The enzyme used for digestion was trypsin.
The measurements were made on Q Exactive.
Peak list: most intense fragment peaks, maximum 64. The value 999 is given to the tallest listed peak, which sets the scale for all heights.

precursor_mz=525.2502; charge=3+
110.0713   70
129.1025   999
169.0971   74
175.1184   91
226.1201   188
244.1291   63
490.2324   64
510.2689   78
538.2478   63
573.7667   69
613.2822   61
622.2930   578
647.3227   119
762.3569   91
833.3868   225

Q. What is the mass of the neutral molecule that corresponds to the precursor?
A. Result 1572.729 Da; calc: (m/z − 1.00728) × 3.

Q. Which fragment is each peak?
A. y11^2 = 622.29 | y7 = 833.39 | y5 = 647.32 | y6 = 762.36 | y1 = 175.12 | y4 = 510.27 | int(PA) = 169.10 | imm(H) = 110.07 | y10^2 = 573.77 | y9^2 = 538.25 | int(DK) = 244.13

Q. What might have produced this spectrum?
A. SDKPANQADHTYAR
ID confidence: very strong, 99%
Lower-ranked matches: n/a

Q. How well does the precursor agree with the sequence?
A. Error +0.4 ppm vs. calculated m/z 525.2500.

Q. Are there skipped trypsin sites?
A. No, none.

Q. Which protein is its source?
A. Haloalkane dehalogenase (RAM_00970, A0A9R0NQB9), residues 87 to 100.